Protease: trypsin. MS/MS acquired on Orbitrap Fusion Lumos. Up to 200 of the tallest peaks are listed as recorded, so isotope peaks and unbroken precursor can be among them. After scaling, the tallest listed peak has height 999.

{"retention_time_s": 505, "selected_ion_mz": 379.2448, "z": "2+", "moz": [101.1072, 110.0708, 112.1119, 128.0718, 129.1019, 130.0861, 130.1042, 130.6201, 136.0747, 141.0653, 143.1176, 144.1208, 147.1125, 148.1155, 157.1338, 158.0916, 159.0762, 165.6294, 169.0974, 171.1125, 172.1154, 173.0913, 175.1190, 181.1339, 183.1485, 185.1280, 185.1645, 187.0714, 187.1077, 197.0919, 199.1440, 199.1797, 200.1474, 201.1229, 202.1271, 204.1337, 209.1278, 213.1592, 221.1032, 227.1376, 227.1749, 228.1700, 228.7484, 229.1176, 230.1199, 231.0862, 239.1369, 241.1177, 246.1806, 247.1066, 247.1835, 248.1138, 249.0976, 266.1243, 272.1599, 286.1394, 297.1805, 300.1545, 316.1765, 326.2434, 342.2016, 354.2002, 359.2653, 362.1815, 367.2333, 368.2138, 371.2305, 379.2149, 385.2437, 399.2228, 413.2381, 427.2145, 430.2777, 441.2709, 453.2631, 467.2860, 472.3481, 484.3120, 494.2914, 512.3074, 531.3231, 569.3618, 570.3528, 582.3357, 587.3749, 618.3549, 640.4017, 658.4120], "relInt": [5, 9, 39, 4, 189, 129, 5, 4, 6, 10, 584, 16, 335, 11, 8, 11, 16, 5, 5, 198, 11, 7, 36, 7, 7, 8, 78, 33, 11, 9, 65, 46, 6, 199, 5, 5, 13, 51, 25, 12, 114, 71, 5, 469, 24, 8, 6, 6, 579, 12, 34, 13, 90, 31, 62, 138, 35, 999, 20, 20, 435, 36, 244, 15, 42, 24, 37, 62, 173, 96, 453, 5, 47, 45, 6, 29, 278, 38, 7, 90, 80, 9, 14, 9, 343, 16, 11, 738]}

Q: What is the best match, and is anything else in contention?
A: VADLLVK - confident

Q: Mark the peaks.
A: 147.1125 = y1 | 246.1806 = y2 | 359.2653 = y3 | 472.3481 = y4 | 587.3749 = y5 | 658.4120 = y6 | 171.1125 = b2 | 286.1394 = b3 | 399.2228 = b4 | 512.3074 = b5 | 129.1019 = y1-H2O | 130.0861 = y1-NH3 | 228.1700 = y2-H2O | 569.3618 = y5-H2O | 570.3528 = y5-NH3 | 640.4017 = y6-H2O | 494.2914 = b5-H2O | 143.1176 = a2 | 371.2305 = a4 | 484.3120 = a5 | 159.0762 = int(AD-CO) | 185.1645 = int(LV-CO) | 187.0714 = int(AD) | 199.1797 = int(LL-CO) | 201.1229 = int(DL-CO) | 213.1592 = int(LV) | 227.1749 = int(LL) | 229.1176 = int(DL) | 300.1545 = int(ADL) | 326.2434 = int(LLV) | 342.2016 = int(DLL) | 413.2381 = int(ADLL) | 441.2709 = int(DLLV) | 101.1072 = Imm-K | 130.1042 = y1-H2O M+1 | 144.1208 = a2 M+1 | 148.1155 = y1 M+1 | 172.1154 = b2 M+1 | 202.1271 = int(DL-CO) M+1 | 230.1199 = int(DL) M+1 | 247.1835 = y2 M+1